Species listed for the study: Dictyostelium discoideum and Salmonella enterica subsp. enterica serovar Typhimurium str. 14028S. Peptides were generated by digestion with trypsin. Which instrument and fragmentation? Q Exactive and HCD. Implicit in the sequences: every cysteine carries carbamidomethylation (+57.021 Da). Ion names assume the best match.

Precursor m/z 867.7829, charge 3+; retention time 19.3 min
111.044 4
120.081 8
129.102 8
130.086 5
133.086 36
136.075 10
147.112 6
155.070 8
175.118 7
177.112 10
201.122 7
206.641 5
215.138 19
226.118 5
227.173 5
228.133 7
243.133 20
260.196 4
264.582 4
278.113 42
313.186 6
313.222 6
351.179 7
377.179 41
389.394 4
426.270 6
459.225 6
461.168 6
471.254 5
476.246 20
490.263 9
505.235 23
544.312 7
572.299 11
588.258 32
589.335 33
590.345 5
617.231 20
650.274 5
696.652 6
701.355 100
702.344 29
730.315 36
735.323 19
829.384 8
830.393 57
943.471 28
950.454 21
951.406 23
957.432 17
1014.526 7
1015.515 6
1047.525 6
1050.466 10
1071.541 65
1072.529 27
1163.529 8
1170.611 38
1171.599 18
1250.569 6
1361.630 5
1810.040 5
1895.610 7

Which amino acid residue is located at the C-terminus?
Arginine (R).

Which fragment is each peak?
175.118 is y1, 505.235 is y4, 701.355 is y6, 351.179 is y6^2, 830.393 is y7, 943.471 is y8, 1014.526 is y9, 1071.541 is y10, 1170.611 is y11, 950.454 is y19^2, 278.113 is b2, 377.179 is b3, 476.246 is b4, 589.335 is b5, 459.225 is b4-NH3, 572.299 is b5-NH3, 215.138 is internal IE-CO, 227.173 is internal II, 228.133 is internal NI, 243.133 is internal IE, 313.186 is internal NVV, 426.270 is internal NVVI, 136.075 is immonium Y

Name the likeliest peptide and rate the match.
1. YNVVIIPM(+15.99)GGGSNIVGAIEPVSNER, probability 99%

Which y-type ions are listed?
y1, y4, y6, y7, y8, y9, y10, y11 and y19.

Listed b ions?
b2, b3, b4 and b5.

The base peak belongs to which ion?
The peak at m/z 701.355 is y6: the last 6 residues (PVSNER), charge 1+.